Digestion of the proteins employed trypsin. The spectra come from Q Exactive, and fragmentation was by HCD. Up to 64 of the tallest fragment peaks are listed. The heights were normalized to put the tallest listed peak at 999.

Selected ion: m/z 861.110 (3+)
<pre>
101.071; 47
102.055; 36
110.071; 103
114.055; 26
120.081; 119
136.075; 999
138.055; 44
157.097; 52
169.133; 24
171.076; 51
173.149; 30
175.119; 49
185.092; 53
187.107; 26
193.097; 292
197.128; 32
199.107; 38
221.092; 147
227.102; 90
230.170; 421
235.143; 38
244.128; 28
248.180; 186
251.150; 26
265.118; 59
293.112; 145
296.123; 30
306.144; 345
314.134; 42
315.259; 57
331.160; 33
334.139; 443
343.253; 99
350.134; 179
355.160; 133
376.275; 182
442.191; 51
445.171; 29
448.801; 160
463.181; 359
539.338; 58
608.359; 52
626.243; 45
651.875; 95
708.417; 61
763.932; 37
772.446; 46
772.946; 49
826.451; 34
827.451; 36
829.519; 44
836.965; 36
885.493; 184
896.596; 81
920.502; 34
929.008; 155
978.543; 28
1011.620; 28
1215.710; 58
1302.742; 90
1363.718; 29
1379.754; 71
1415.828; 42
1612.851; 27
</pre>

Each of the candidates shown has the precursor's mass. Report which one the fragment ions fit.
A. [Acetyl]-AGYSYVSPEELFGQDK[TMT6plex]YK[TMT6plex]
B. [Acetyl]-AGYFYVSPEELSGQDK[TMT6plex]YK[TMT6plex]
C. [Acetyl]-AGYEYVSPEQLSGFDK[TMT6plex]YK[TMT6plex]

[Acetyl]-AGYEYVSPEQLSGFDK[TMT6plex]YK[TMT6plex], listed as C. Count the b and y ions that match: 8 for A, 8 for B and 21 for C.

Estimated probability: 99%
Peaks accounted for: immonium Y = 136.08; b3 = 334.14; tag ion = 230.17; b4 = 463.18; a3 = 306.14; int(GY-CO) = 193.10; y11²⁺ = 885.49; y1 = 376.28; int(GYE) = 350.13; y3²⁺ = 448.80; y12²⁺ = 929.01; int(GY) = 221.09; int(YE) = 293.11; int(PEQ) = 355.16; immonium F = 120.08; y7²⁺ = 651.88; int(PE) = 227.10; y7 = 1302.74; y3 = 896.60; y8²⁺ = 708.42; int(YE-CO) = 265.12; y2 = 539.34; y6 = 1215.71; int(SP) = 185.09; int(SP-CO) = 157.10; y6²⁺ = 608.36; int(SPEQ) = 442.19; b2 = 171.08; y9²⁺ isotope = 772.95; immonium Q = 101.07; y9²⁺ = 772.45; b5 = 626.24; int(SPE) = 314.13; y8 = 1415.83; int(PE-CO) = 199.11; y9-NH3²⁺ = 763.93; y10²⁺ = 836.97; immonium E = 102.06; y12-NH3²⁺ = 920.50; int(SPE-H2O) = 296.12; b4-H2O = 445.17; y4 = 1011.62; y13²⁺ = 978.54; int(VS) = 187.11; b1 = 114.06